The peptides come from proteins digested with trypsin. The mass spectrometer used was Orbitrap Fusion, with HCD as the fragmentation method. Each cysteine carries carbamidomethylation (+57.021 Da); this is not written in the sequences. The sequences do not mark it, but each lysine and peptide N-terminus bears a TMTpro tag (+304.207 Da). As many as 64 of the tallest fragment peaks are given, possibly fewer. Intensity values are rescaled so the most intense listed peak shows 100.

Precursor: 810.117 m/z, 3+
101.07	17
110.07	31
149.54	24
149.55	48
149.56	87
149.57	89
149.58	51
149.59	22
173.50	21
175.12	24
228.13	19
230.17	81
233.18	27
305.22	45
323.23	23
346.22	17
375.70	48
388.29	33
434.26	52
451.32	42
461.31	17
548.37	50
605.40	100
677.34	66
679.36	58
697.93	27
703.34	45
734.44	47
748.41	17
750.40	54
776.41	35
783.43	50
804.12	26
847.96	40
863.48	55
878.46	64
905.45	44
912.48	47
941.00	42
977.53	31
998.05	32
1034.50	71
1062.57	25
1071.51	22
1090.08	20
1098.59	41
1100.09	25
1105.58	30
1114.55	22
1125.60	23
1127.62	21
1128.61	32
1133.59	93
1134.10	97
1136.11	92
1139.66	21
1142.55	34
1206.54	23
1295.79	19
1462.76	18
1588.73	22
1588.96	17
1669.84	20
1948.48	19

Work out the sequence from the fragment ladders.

The precursor at m/z 810.117, charge 3+, has a neutral mass of 2427.329 Da.

y series | from C-terminus | start H2O + H+ (19.018):
y1 451.32: +432.30 = K(+304.21)
y2 548.37: +97.05 = P
y3 605.40: +57.03 = G
y4 734.44: +129.04 = E
y5 863.48: +129.04 = E
y6 1295.79: +432.31 = K(+304.21)
MH+ exceeds the last y ion by 1132.55, corresponding to a gap of unknown composition

Beginning at a proton (1.007), read the b ions from the N-terminus:
b1 434.26: +433.25 = E with the terminal +304.21
b3 677.34: +243.08 = possibly D + Q, or E + N
b4 776.41: +99.07 = V
b5 905.45: +129.04 = E
b6 1034.50: +129.05 = E

The complement of y 1295.79 lies 99.05 from b 1034.50: V

Putting the steps together: E(243.08 Da)VEEVKEEGPK. This is not a full sequence.

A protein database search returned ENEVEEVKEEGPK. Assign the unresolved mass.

The gap of 243.08 is NE, calculated 243.086.
Peptide mass: 2427.331 Da (calculated).

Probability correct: 99%
Explained peaks: 451.32 [y1+] | 548.37 [y2+] | 605.40 [y3+] | 734.44 [y4+] | 863.48 [y5+] | 1295.79 [y6+] | 697.93 [y7++] | 998.05 [y12++] | 434.26 [b1+] | 677.34 [b3+] | 776.41 [b4+] | 905.45 [b5+] | 1034.50 [b6+] | 783.43 [b8++] | 847.96 [b9++] | 912.48 [b10++] | 941.00 [b11++] | 748.41 [a4+] | 804.12 [p-H2O+++] | 305.22 [whole tag]